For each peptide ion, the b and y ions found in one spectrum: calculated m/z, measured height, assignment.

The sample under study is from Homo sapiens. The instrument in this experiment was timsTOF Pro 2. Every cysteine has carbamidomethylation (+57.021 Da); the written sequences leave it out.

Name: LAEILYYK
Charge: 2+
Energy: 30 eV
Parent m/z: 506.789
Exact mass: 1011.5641
peak	m/z (Th)	Intensity	label
1	310.176	699	y2
2	314.171	178	b3
3	427.255	126	b4
4	473.239	446	y3
5	540.339	178	b5
6	586.324	453	y4
7	699.408	263	y5
8	828.450	443	y6
9	866.466	34	b7
10	899.487	999	y7

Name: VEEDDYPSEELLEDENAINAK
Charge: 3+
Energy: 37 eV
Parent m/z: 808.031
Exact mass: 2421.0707
peak	m/z (Th)	Intensity	label
1	218.150	454	y2
2	332.193	449	y3
3	358.161	812	b3
4	445.277	914	y4
5	502.238	446	y9^2
6	516.314	391	y5
7	558.780	402	y10^2
8	588.215	242	b5
9	615.322	451	y11^2
10	630.357	289	y6
11	679.844	446	y12^2
12	744.365	162	y13^2
13	751.278	776	b6
14	759.400	482	y7
15	836.407	333	y15^2
16	848.331	421	b7
17	874.427	611	y8
18	917.939	399	y16^2
19	1003.469	999	y9
20	1064.406	286	b9
21	1116.553	239	y10
22	1193.448	308	b10
23	1229.637	363	y11
24	1306.532	154	b11

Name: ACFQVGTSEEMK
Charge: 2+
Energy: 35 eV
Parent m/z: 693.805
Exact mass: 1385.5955
peak	m/z (Th)	Intensity	label
1	232.075	306	b2
2	278.153	800	y2
3	379.143	618	b3
4	407.196	564	y3
5	507.202	628	b4
6	606.270	628	b5
7	623.271	612	y5
8	724.318	730	y6
9	781.340	999	y7
10	880.408	580	y8
11	1008.467	322	y9
12	1155.535	537	y10

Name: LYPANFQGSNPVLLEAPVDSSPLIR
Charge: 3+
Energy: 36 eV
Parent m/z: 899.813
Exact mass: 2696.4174
peak	m/z (Th)	Intensity	label
1	492.280	999	y9^2
2	527.798	653	y10^2
3	787.431	776	y7
4	886.499	569	y8
5	983.552	417	y9
6	1054.589	649	y10
7	1092.511	97	b10
8	1183.632	434	y11
9	1296.716	371	y12
10	1643.843	527	b15

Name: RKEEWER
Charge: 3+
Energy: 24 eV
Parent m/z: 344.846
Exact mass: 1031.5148
peak	m/z (Th)	Intensity	label
1	285.203	999	b2
2	304.162	848	y2
3	490.241	890	y3
4	543.289	823	b4
5	619.283	818	y4
6	729.368	636	b5
7	748.326	963	y5

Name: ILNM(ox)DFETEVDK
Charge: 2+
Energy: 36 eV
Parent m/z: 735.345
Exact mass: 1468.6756
peak	m/z (Th)	Intensity	label
1	227.175	812	b2
2	262.140	880	y2
3	341.218	568	b3
4	361.208	587	y3
5	488.254	631	b4
6	591.298	793	y5
7	603.281	793	b5
8	720.341	999	y6
9	867.409	580	y7
10	879.392	575	b7
11	980.439	418	b8
12	982.436	687	y8
13	1243.515	156	y10

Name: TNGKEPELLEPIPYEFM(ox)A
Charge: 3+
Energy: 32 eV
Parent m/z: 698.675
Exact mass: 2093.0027
peak	m/z (Th)	Intensity	label
1	237.090	577	y2
2	435.222	953	b8^2
3	491.764	519	b9^2
4	513.201	472	y4
5	530.257	430	b5
6	556.285	849	b10^2
7	604.812	999	b11^2
8	756.352	982	b7
9	773.317	460	y6
10	869.436	585	b8
11	886.401	477	y7
12	982.520	414	b9
13	983.454	439	y8
14	1111.563	460	b10
15	1321.700	242	b12

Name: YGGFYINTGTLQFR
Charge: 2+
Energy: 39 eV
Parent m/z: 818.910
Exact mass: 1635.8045
peak	m/z (Th)	Intensity	label
1	278.114	750	b3
2	322.187	394	y2
3	425.182	819	b4
4	450.246	515	y3
5	563.330	382	y4
6	588.245	999	b5
7	664.378	184	y5
8	701.329	647	b6
9	721.399	360	y6
10	822.447	870	y7
11	916.420	291	b8
12	936.490	587	y8
13	973.441	343	b9
14	1049.574	373	y9
15	1212.637	347	y10

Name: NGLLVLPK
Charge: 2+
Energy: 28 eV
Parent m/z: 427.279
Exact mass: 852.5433
peak	m/z (Th)	Intensity	label
1	244.166	999	y2
2	357.250	504	y3
3	456.318	384	y4
4	569.402	725	y5
5	739.508	937	y7